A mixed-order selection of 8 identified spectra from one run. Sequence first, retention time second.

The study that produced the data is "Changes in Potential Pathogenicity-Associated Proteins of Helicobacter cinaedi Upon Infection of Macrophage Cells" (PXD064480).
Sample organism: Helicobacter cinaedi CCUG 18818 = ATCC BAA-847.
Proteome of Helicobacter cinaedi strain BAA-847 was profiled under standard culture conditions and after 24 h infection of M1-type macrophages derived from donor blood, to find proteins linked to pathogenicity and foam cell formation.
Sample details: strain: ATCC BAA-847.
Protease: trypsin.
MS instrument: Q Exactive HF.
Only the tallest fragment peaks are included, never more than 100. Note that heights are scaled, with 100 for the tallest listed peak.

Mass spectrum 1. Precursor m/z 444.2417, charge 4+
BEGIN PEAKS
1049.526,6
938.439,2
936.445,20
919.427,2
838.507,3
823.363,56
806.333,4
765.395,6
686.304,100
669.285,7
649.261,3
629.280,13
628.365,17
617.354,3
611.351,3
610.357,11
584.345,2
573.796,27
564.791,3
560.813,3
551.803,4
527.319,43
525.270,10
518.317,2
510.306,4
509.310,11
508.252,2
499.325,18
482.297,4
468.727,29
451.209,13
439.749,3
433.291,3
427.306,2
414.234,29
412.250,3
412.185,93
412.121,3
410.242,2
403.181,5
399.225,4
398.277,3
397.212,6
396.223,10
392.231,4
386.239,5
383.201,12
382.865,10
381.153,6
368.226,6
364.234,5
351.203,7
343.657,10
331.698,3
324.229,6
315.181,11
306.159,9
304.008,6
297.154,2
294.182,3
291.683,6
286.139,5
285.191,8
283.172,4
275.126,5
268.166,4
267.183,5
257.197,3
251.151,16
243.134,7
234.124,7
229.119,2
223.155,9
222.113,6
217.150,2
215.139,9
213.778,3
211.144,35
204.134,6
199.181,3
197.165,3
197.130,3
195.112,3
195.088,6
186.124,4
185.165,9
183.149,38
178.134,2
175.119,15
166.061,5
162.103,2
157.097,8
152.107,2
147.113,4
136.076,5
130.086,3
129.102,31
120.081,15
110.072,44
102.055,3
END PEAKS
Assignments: 175.119 y1, 306.159 y2, 222.113 y3 2+, 629.280 y5, 686.304 y6, 343.657 y6 2+, 823.363 y7, 412.185 y7 2+, 275.126 y7 3+, 936.445 y8, 468.727 y8 2+, 1049.526 y9, 525.270 y9 2+, 573.796 y10 2+, 382.865 y10 3+, 186.124 b2, 285.191 b3, 414.234 b4, 527.319 b5, 628.365 b6, 838.507 b8, 806.333 y7-NH3, 403.181 y7-H2O 2+, 919.427 y8-NH3, 564.791 y10-H2O 2+, 267.183 b3-H2O, 268.166 b3-NH3, 396.223 b4-H2O, 397.212 b4-NH3, 509.310 b5-H2O, 610.357 b6-H2O, 257.197 a3, 386.239 a4, 499.325 a5, 129.102 int. GV-CO, 157.097 int. GV, 183.149 int. PL-CO, 195.088 int. HG, 197.130 int. LT-H2O, 211.144 int. PL, 215.139 int. LT, 223.155 int. LH-CO, 229.119 int. VE, 243.134 int. EL, 251.151 int. LH, 286.139 int. GVE, 324.229 int. PLL, 364.234 int. LLH, 381.153 int. HGGE, 399.225 int. GVEL, 102.055 Imm-E, 110.072 Imm-H, 383.201 y10 3+ iso1
Call: KGVELTPLLHGGEHMR 99%
Elution time: 57.9 minutes

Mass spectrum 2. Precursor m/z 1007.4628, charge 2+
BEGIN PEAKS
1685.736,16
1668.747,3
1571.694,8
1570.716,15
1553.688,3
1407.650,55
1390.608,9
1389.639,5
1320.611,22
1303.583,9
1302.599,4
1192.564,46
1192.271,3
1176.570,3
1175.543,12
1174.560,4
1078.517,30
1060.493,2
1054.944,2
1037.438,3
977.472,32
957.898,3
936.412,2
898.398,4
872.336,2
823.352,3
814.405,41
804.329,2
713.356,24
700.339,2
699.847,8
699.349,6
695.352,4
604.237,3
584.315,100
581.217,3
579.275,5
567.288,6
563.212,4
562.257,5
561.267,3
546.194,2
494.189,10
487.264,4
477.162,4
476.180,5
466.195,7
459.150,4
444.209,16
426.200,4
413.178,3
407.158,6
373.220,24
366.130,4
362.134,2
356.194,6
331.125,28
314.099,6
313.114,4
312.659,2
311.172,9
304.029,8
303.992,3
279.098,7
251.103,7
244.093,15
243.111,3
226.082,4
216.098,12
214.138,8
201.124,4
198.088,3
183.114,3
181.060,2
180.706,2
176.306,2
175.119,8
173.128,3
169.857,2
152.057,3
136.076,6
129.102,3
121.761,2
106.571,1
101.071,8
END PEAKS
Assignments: 175.119 y1, 373.220 y3, 487.264 y4, 584.315 y5, 713.356 y6, 814.405 y7, 977.472 y8, 1078.517 y9, 1192.564 y10, 1320.611 y11, 1407.650 y12, 1570.716 y13, 1685.736 y14, 201.124 b2, 444.209 b4, 936.412 b8, 356.194 y3-NH3, 567.288 y5-NH3, 695.352 y6-H2O, 1174.560 y10-H2O, 1175.543 y10-NH3, 1302.599 y11-H2O, 1303.583 y11-NH3, 1389.639 y12-H2O, 1553.688 y13-NH3, 898.398 y15-H2O 2+, 183.114 b2-H2O, 311.172 b3-H2O, 426.200 b4-H2O, 173.128 a2, 198.088 int. SQ-H2O, 216.098 int. SQ, 243.111 int. QN, 244.093 int. QD, 251.103 int. YS, 279.098 int. DY, 313.114 int. SQD-H2O, 331.125 int. SQD, 366.130 int. DYS, 407.158 int. QDY, 494.189 int. SQDY, 101.071 Imm-Q, 136.076 Imm-Y
Call: ISQDYSQNTYTEPNPTR 99%
Elution time: 56.6 minutes

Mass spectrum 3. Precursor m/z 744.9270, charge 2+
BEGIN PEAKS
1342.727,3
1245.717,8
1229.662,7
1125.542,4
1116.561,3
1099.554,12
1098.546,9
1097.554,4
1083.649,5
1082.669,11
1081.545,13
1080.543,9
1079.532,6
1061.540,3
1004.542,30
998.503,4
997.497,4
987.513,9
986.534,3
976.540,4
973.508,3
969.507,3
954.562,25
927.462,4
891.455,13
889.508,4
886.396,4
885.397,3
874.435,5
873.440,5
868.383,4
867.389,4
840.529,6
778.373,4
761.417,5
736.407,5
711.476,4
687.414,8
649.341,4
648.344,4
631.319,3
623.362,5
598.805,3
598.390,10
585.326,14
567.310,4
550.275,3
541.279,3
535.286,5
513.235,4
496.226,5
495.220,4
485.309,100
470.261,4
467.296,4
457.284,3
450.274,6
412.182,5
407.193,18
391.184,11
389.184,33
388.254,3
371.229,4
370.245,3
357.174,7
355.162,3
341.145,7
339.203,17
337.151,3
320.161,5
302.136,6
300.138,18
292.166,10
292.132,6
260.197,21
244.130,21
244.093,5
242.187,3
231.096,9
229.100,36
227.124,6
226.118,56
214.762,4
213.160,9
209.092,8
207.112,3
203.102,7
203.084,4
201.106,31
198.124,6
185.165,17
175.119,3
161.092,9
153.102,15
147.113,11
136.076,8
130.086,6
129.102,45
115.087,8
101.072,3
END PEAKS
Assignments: 147.113 y1, 260.197 y2, 388.254 y3, 485.309 y4, 598.390 y5, 711.476 y6, 840.529 y7, 954.562 y8, 1082.669 y9, 1245.717 y10, 623.362 y10 2+, 687.414 y11 2+, 244.130 b2, 407.193 b3, 535.286 b4, 778.373 b6, 891.455 b7, 1004.542 b8, 1229.662 b10, 1342.727 b11, 129.102 y1-H2O, 130.086 y1-NH3, 242.187 y2-H2O, 370.245 y3-H2O, 371.229 y3-NH3, 467.296 y4-H2O, 226.118 b2-H2O, 389.184 b3-H2O, 631.319 b5-H2O, 873.440 b7-H2O, 874.435 b7-NH3, 986.534 b8-H2O, 987.513 b8-NH3, 976.540 a8, 736.407 p-NH3 2+, 244.093 int. NE, 292.166 int. KY, 339.203 int. IPQ, 357.174 int. NEI, 470.261 int. NEII, 101.072 Imm-Q, 136.076 Imm-Y, 227.124 b2-H2O iso1
Call: DKYKNEIIPQLK 99%
Elution time: 58.9 minutes

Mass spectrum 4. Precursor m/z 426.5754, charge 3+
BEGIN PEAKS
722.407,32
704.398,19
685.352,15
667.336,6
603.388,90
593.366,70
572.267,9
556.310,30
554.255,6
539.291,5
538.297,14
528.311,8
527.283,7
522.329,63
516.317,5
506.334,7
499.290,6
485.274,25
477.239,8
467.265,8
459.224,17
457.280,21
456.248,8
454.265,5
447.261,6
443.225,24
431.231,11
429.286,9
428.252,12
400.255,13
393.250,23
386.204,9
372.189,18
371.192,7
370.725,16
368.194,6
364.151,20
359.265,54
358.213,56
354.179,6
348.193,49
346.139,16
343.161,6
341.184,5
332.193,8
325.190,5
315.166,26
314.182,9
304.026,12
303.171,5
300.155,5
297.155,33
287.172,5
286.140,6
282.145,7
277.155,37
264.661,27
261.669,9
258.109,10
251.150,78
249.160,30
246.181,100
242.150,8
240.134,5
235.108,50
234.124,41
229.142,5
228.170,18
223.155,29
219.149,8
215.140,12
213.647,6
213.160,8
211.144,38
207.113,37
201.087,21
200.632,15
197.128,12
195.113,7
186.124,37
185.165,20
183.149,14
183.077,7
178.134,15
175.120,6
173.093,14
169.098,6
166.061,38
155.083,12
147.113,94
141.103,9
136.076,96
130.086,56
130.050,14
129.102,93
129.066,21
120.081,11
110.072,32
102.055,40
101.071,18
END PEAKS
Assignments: 147.113 y1, 246.181 y2, 359.265 y3, 522.329 y4, 261.669 y4 2+, 593.366 y5, 722.407 y6, 186.124 b2, 315.166 b3, 428.252 b4, 485.274 b5, 556.310 b6, 685.352 b7, 129.102 y1-H2O, 130.086 y1-NH3, 228.170 y2-H2O, 704.398 y6-H2O, 169.098 b2-NH3, 297.155 b3-H2O, 467.265 b5-H2O, 538.297 b6-H2O, 667.336 b7-H2O, 287.172 a3, 400.255 a4, 457.280 a5, 528.311 a6, 242.150 int. IGA, 258.109 int. GAE, 282.145 int. EIG-H2O, 300.155 int. EIG, 346.139 int. EAY-H2O, 348.193 int. AYL, 364.151 int. EAY, 371.192 int. EIGA, 447.261 int. AYLV, 102.055 Imm-E, 136.076 Imm-Y
Call: GKEIGAEAYLVK 99%
Elution time: 56.2 minutes

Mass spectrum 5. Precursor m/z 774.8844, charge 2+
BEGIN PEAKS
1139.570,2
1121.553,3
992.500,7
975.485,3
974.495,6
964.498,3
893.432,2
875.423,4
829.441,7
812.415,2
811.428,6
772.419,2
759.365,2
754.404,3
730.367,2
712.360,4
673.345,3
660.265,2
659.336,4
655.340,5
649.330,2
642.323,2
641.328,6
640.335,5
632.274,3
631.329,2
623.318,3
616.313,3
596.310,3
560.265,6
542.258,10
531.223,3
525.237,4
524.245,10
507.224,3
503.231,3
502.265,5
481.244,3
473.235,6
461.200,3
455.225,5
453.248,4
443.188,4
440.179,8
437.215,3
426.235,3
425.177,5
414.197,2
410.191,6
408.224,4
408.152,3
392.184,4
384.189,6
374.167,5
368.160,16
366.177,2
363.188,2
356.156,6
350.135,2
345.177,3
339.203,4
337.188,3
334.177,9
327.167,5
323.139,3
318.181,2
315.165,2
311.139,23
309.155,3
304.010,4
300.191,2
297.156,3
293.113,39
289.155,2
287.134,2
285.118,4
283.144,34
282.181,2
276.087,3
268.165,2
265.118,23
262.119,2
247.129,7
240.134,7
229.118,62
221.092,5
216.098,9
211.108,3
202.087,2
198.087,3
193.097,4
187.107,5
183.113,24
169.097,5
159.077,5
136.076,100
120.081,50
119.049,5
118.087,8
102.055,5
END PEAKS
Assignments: 118.087 y1, 247.129 y2, 410.191 y3, 187.107 b2, 345.177 b4, 473.235 b5, 560.265 b6, 659.336 b7, 772.419 b8, 829.441 b9, 992.500 b10, 1139.570 b11, 229.118 y2-H2O, 392.184 y3-H2O, 169.097 b2-H2O, 240.134 b3-H2O, 327.167 b4-H2O, 455.225 b5-H2O, 542.258 b6-H2O, 641.328 b7-H2O, 754.404 b8-H2O, 811.428 b9-H2O, 812.415 b9-NH3, 974.495 b10-H2O, 975.485 b10-NH3, 1121.553 b11-H2O, 159.077 int. SA, 193.097 int. GY-CO, 198.087 int. SQ-H2O, 216.098 int. SQ, 221.092 int. GY, 265.118 int. YE-CO, 282.181 int. SVL-H2O, 283.144 int. YF-CO, 287.134 int. ASQ, 293.113 int. YE, 297.156 int. QSV-H2O, 300.191 int. SVL, 311.139 int. YF, 315.165 int. QSV, 334.177 int. LGY, 368.160 int. GYF, 374.167 int. SASQ, 440.179 int. FYE, 481.244 int. LGYF, 531.223 int. GYFY, 102.055 Imm-E, 120.081 Imm-F, 136.076 Imm-Y
Call: VSASQSVLGYFYEV 99%
Elution time: 122.4 minutes

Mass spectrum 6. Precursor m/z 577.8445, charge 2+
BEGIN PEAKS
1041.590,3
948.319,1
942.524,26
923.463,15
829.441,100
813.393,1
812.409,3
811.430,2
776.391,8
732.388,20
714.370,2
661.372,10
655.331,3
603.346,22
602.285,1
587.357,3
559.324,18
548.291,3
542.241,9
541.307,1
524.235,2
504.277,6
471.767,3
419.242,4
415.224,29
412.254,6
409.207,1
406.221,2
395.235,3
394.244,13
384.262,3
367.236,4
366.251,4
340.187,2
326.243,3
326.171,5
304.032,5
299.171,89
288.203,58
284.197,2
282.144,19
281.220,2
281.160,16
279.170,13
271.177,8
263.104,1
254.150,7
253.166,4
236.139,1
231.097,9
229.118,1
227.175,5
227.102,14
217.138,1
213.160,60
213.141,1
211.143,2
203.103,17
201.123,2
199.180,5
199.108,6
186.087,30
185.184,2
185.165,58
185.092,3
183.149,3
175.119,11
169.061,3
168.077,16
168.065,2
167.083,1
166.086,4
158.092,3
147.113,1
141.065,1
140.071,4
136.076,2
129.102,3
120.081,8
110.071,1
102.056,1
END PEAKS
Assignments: 175.119 y1, 288.203 y2, 504.277 y4, 603.346 y5, 732.388 y6, 829.441 y7, 415.224 y7 2+, 942.524 y8, 471.767 y8 2+, 1041.590 y9, 213.160 b2, 326.243 b3, 158.092 y1-NH3, 271.177 y2-NH3, 811.430 y7-H2O, 812.409 y7-NH3, 406.221 y7-H2O 2+, 185.165 a2, 183.149 int. LP-CO, 199.108 int. PE-CO, 201.123 int. VT, 211.143 int. LP, 227.102 int. PE, 229.118 int. EV, 326.171 int. PEV, 340.187 int. LPE, 542.241 int. PEVTD, 655.331 int. PEVTDL, 102.056 Imm-E
Call: IVLPEVTDLR 99%
Elution time: 100.3 minutes

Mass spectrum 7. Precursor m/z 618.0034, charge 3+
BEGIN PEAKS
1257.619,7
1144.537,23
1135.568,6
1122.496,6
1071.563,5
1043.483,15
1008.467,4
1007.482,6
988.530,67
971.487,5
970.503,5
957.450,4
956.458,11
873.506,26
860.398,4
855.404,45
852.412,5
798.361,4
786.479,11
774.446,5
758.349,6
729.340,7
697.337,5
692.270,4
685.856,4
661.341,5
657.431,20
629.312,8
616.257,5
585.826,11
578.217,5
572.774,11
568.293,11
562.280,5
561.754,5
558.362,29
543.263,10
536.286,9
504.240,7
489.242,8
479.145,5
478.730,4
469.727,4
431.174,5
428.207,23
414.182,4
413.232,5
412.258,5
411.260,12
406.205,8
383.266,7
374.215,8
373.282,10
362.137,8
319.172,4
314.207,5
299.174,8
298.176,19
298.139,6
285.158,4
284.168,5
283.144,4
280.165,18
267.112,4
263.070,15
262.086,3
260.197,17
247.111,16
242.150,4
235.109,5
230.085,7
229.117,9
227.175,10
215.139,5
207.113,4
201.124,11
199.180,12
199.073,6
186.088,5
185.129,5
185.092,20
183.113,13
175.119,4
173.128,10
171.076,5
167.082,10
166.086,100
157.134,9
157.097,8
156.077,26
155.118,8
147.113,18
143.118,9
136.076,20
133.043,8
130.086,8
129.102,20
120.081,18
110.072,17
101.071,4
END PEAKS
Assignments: 175.119 y1, 319.172 y3, 406.205 y4, 543.263 y5, 758.349 y7, 855.404 y8, 428.207 y8 2+, 956.458 y9, 478.730 y9 2+, 1043.483 y10, 1144.537 y11, 572.774 y11 2+, 1257.619 y12, 629.312 y12 2+, 685.856 y13 2+, 185.129 b2, 469.727 y9-H2O 2+, 157.134 a2, 101.071 Imm-Q, 110.072 Imm-H
Call: LAPSIIITSTPSQHSSGR 99%
Likely interfering peptide: VM[Oxidation]DSEVGQILK (2+), giving 147.113 y1, 247.111 b2, 260.197 y2, 362.137 b3, 373.282 y3, 558.362 y5, 657.431 y6, 873.506 y8, 988.530 y9, 1135.568 y10
Elution time: 68.6 minutes

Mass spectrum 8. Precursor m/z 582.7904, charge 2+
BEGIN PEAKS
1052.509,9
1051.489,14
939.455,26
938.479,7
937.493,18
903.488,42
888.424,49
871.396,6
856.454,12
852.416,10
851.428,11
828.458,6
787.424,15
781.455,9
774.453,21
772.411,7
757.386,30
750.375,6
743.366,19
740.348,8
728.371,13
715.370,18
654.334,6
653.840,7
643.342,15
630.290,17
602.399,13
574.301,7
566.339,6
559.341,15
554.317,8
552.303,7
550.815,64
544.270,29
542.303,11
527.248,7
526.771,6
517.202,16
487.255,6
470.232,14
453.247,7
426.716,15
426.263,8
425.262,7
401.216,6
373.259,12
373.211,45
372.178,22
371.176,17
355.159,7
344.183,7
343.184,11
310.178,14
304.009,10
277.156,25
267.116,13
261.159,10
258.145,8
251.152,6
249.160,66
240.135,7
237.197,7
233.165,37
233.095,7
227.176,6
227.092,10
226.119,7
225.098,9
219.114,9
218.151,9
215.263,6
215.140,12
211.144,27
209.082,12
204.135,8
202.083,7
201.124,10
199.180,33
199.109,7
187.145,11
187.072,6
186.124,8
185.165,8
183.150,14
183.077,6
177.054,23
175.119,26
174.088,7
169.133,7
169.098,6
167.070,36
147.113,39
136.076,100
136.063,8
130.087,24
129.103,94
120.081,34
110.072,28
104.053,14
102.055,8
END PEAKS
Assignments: 147.113 y1, 373.211 y3, 487.255 y4, 544.270 y5, 643.342 y6, 757.386 y7, 888.424 y8, 1051.489 y9, 277.156 b2, 129.103 y1-H2O, 130.087 y1-NH3, 258.145 y2-H2O, 527.248 y5-NH3, 740.348 y7-NH3, 249.160 a2, 102.055 Imm-E, 104.053 Imm-M, 136.076 Imm-Y
Call: IYMNVGNPEK 99%
Likely interfering peptide: LLSHYEIYK (2+), giving 227.176 b2, 310.178 y2, 552.303 y4, 715.370 y5, 856.454 b7, 939.455 y7
Elution time: 56.2 minutes